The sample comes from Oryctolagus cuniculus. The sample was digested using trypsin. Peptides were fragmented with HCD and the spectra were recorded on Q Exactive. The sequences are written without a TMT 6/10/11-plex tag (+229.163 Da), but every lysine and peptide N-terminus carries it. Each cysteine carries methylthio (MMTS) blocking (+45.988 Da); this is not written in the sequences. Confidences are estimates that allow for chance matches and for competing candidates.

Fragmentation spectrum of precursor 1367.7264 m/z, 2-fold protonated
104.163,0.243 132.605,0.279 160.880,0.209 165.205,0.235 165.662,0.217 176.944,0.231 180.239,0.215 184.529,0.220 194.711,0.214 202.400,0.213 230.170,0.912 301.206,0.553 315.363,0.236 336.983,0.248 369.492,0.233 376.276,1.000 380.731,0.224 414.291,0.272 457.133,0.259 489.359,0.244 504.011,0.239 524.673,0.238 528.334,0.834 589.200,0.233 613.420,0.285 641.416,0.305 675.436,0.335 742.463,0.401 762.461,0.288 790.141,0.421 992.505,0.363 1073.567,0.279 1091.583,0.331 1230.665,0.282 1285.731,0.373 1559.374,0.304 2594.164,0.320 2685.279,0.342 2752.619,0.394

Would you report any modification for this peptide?
No modification to report.

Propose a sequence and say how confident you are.
ALNLTCTVWGDPTPEVSWLK
Match confidence: confident, 99%

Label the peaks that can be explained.
intact tag 230.170; b1 301.206; y1 376.276; b2 414.291; y2 489.359; b3 528.334; a4 613.420; b4 641.416; y3 675.436; b5 742.463; y4 762.461; b7 992.505; b8-H2O 1073.567; b8 1091.583; y9 1285.731

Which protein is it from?
Myomesin-1 (MYOM1, A0A5F9D6W1), residues 1612 to 1631.

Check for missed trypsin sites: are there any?
No.

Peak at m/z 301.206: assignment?
For m/z 301.206, the assignment is b1: the first residue (A), charge 1+.

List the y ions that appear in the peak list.
y1, y2, y3, y4 and y9.